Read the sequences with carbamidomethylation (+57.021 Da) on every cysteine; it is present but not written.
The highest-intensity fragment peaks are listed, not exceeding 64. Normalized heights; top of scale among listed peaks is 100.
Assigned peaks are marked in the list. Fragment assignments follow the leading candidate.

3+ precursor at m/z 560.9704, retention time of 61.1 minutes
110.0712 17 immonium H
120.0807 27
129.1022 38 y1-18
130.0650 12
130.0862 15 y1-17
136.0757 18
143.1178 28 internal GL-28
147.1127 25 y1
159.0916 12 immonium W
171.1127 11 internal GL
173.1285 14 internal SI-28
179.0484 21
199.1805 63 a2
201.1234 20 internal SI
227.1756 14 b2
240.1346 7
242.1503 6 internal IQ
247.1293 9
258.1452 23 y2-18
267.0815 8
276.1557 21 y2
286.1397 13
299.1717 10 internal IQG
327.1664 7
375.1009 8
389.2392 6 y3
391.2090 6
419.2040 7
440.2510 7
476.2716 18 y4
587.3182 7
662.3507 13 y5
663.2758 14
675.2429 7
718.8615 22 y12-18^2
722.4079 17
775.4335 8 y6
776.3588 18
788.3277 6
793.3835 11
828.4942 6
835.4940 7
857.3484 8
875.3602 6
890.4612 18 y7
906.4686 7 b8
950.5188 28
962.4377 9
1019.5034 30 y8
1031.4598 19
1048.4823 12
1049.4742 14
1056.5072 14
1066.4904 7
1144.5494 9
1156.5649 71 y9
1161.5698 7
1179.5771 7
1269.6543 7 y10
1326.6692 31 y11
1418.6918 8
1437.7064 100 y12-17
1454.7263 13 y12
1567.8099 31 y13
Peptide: IIQGLHEDLWSIEK
Probability: 0.99
Elemental formula: C77H121N19O23
Monoisotopic mass: 1679.8883 Da
Error: +0.7 ppm
Bonds covered: 13 of 13
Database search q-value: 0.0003
Order not shown by the fragments: none

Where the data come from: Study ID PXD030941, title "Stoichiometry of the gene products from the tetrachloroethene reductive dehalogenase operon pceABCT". The protease used was trypsin. Measurements were performed with Orbitrap Exploris 480 as the instrument.